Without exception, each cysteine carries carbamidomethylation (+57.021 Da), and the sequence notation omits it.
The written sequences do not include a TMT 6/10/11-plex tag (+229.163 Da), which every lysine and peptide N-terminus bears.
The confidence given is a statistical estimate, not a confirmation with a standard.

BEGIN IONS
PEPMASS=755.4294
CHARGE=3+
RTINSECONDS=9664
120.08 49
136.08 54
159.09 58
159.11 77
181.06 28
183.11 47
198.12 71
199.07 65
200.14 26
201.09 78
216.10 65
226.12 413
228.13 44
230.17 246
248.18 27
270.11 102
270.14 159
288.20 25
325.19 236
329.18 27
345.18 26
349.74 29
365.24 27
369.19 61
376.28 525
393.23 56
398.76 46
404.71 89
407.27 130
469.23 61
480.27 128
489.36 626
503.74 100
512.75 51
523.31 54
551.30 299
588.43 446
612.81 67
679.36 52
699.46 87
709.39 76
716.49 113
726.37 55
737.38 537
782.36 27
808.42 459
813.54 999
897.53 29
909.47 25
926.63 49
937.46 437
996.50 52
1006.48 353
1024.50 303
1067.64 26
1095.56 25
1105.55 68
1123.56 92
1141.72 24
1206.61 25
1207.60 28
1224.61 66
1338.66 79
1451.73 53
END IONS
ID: YSAWAESVTNLPQVIK
Match probability: 0.99
Chemical formula: C99[13C]8H168N22[15N]2O29
Bond coverage: 15 of 15
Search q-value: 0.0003
From protein: Complement component C7 (C7, P10643)
Protein positions: 403-418
Taxon: Homo sapiens
Fragment ions: y1+ (376.28); y2+ (489.36); y3+ (588.43); y4+ (716.49); y5+ (813.54); y5++ (407.27); y6+ (926.63); y8+ (1141.72); b1+ (393.23); b2+ (480.27); b3+ (551.30); b4+ (737.38); b5+ (808.42); b6+ (937.46); b7+ (1024.50); b8+ (1123.56); b9+ (1224.61); b10+ (1338.66); b11+ (1451.73); y4-NH3+ (699.46); y5-NH3++ (398.76); b7-H2O+ (1006.48); b8-H2O+ (1105.55); b9-H2O+ (1206.61); a1+ (365.24); a3+ (523.31); a4+ (709.39); a6+ (909.47); a7+ (996.50); a8+ (1095.56); internal-PQ-CO (198.12); internal-NL-CO (200.14); internal-AE (201.09); internal-TN (216.10); internal-PQ (226.12); internal-NL (228.13); internal-NLP (325.19); internal-TNL (329.18); imm Y (136.08); imm W (159.09); whole tag (230.17); b9-H2O+ iso1 (1207.60)

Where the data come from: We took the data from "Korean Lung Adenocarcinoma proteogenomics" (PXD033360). Sample origin: Homo sapiens. Conditions of this sample: material: lung tissue; clinical group: never-smoker lung adenocarcinoma without EGFR or ALK alteration; extract: tryptic peptides, high-pH reversed-phase fraction, global proteome; fraction: 12. The peptides come from proteins digested with trypsin. Instrument used: Q Exactive. Fragmentation used: HCD.